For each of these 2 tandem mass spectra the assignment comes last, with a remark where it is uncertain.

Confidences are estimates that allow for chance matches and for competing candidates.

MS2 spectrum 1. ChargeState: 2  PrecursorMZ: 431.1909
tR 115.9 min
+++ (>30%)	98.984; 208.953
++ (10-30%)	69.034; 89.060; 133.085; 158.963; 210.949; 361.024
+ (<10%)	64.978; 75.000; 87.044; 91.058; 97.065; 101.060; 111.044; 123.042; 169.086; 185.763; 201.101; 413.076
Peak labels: none made
Likeliest peptide: none found

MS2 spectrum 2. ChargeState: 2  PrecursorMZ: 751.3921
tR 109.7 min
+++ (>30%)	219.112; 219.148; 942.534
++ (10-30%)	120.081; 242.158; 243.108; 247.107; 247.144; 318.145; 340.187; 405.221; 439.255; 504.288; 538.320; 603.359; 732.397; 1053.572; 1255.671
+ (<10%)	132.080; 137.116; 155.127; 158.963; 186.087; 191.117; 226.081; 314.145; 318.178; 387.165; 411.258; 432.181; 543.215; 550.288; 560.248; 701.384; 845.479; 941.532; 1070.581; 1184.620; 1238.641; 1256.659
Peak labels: none made
Likeliest peptide: none found

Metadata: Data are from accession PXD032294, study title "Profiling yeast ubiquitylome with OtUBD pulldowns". Biological source: Saccharomyces cerevisiae. enzyme=trypsin. Acquisition was done on Q Exactive.